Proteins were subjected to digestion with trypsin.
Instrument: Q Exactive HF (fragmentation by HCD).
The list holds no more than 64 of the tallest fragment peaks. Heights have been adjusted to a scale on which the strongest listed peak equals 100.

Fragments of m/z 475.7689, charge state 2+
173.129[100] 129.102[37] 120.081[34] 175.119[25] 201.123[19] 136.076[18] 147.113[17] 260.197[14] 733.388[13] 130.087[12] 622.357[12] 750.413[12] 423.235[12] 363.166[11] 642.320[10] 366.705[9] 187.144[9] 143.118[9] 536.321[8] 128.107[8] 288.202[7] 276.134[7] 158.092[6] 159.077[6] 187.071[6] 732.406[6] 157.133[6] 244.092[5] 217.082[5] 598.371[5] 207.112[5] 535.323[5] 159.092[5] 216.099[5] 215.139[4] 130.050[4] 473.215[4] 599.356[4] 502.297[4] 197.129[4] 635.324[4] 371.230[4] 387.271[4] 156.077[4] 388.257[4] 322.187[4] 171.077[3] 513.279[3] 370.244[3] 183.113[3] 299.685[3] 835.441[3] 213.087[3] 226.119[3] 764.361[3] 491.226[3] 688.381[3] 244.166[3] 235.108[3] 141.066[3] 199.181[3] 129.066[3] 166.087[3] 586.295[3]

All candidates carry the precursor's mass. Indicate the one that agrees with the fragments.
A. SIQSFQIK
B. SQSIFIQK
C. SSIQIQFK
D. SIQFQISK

A
Number of matched b and y ions: 7 for A, 4 for B, 2 for C and 4 for D.

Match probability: 0.99
Ion assignments: 173.129 a_2; 129.102 y_1-H2O; 120.081 immonium F; 201.123 b_2; 147.113 y_1; 260.197 y_2; 733.388 y_6-NH3; 130.087 y_1-NH3; 622.357 y_5; 750.413 y_6; 363.166 int(QSF); 366.705 y_6-H2O++; 276.134 int(FQ); 732.406 y_6-H2O; 207.112 int(SF-CO); 535.323 y_4; 216.099 int(QS); 371.230 y_3-NH3; 388.257 y_3; 370.244 y_3-H2O; 183.113 b_2-H2O; 491.226 int(QSFQ); 235.108 int(SF)